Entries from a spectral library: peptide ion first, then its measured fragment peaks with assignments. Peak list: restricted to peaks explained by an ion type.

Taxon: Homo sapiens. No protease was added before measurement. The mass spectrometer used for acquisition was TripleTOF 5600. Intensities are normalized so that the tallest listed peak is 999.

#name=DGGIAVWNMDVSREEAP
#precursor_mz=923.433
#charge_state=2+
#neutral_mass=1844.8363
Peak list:
peak 230.080 I=331 [b3]
peak 343.159 I=265 [b4]
peak 386.201 I=203 [a5]
peak 414.199 I=206 [b5]
peak 485.268 I=123 [a6]
peak 513.268 I=239 [b6]
peak 601.296 I=185 [y5]
peak 699.343 I=131 [b7]
peak 787.393 I=385 [y7]
peak 830.388 I=151 [b15^2]
peak 902.419 I=149 [y8]
peak 1130.487 I=180 [y10-NH3]
peak 1147.494 I=180 [y10]
peak 1316.550 I=183 [y11-NH3]
peak 1333.582 I=999 [y11]
peak 1432.637 I=136 [y12]
peak 1730.789 I=184 [b16]
$$$$
Posterior probability: 0.99